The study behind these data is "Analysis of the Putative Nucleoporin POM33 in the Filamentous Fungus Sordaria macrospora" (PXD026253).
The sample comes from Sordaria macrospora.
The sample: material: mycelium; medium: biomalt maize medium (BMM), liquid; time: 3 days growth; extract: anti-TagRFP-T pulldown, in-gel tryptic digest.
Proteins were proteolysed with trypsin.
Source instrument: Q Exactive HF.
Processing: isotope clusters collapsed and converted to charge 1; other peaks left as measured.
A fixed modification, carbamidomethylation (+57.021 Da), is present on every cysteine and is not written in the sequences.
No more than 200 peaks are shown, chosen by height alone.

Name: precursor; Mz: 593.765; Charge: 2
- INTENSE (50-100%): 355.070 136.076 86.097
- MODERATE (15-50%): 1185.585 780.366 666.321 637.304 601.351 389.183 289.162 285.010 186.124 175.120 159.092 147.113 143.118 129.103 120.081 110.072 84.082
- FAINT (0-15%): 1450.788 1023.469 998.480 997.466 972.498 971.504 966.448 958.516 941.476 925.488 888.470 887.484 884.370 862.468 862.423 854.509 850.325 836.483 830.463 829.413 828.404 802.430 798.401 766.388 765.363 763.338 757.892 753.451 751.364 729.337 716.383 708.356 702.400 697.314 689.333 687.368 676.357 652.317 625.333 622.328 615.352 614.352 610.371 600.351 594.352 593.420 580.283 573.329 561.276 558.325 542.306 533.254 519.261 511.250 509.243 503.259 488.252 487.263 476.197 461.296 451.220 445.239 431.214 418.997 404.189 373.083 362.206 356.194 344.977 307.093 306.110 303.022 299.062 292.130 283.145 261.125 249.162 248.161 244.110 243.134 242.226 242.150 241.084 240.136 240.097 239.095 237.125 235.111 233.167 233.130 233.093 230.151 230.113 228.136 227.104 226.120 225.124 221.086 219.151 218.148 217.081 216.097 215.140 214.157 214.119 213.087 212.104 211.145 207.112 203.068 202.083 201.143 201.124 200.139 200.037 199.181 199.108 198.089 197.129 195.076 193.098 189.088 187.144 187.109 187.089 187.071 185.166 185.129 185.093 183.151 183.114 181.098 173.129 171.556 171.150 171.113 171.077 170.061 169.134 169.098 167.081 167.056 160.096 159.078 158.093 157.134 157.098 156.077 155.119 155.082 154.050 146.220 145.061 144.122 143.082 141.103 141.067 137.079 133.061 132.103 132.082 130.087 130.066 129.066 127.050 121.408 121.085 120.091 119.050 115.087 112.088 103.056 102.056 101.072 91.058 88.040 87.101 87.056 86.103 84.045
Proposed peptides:
  YGWNYVDNR, probability 0.99
Elemental formula: C54H71N15O16 | Share of listed intensity explained: 21% | Organism: Sordaria macrospora | Neutral mass: 1185.515 Da | Order not shown by the fragments: none
Fragment annotation: y1 175.12 | y2 289.16 | y3 404.19 | y4 503.26 | y5 666.32 | y6 780.37 | y7 966.45 | y8 1023.47 | y1-NH3 158.09 | y6-NH3 763.34 | a2 193.10 | immonium N 87.06 | immonium D 88.04 | immonium R-NH3 112.09 | immonium Y 136.08 | immonium W 159.09 | immonium Y 13C 137.08 | immonium W 13C 160.10